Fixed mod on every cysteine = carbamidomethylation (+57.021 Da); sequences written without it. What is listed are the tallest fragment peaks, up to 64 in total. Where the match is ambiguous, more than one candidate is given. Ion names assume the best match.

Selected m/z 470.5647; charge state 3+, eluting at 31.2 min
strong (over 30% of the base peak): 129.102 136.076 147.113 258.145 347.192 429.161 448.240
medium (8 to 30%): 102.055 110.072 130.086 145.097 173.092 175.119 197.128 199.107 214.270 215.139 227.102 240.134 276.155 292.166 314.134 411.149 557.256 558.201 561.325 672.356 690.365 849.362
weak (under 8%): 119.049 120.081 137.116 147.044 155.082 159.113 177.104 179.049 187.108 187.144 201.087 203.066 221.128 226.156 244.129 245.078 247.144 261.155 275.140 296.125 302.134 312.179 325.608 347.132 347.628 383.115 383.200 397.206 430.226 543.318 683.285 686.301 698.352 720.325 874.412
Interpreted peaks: y(1) +K (147.113), y(2) +E (276.155), y(3) +A (347.192), y(4) +T (448.240), y(5) +L (561.325), y(6) +E (690.365), b(2) +YK (292.166), b(6) (720.325), b(7) +E (849.362), y(1)-H2O (129.102), y(1)-NH3 (130.086), y(2)-H2O (258.145), y(4)-H2O (430.226), y(5)-H2O (543.318), y(6)-H2O (672.356), y(8)-H2O (874.412), b(2)-NH3 (275.140), int. TA-CO (145.097), int. TA-H2O (155.082), int. TA (173.092), int. LT-CO (187.144), int. LT-H2O (197.128), int. PE-CO (199.107), int. AE (201.087), int. SD (203.066), int. LT (215.139), int. KP (226.156), int. PE (227.102), int. DE (245.078), int. PES-H2O (296.125), int. TAE (302.134), int. PES (314.134), int. PESD (429.161), int. PESDE (558.201), immonium E (102.055), immonium Y (136.076)
Plausible peptides:
1) YKPESDELTAEK (confidence 99%)
Molecular formula: C61H96N14O24
Theoretical neutral mass: 1408.6722 Da
Mass error: +0.1 ppm
Intensity explained: 80%
Bonds covered: 7 of 11
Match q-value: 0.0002

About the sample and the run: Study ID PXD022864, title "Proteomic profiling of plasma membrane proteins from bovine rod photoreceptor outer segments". Species listed for the study: Bos taurus and Mus musculus. Experimental condition: material: retina serial section; section number: 2. Proteins were subjected to digestion with trypsin. Tandem mass spectra were obtained on Q Exactive HF by means of HCD fragmentation.